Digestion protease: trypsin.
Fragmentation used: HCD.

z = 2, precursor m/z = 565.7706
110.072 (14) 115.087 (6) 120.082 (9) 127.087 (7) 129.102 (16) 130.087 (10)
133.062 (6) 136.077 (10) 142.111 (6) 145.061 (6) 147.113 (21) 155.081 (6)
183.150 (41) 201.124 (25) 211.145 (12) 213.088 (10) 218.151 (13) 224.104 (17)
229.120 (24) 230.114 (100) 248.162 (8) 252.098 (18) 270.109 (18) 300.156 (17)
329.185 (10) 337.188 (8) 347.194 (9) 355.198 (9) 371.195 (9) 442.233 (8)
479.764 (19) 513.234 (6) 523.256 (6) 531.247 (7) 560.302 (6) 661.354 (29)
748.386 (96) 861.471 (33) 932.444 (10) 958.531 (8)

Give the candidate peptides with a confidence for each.
DLAAATAESAPN
Estimated confidence: 99%
Could also be: none

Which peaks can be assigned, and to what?
y1 (133.06), a2 (201.12), y2-NH3 (213.09), b2 (229.12), y2 (230.11), b3 (300.16), b4 (371.20), b5 (442.23)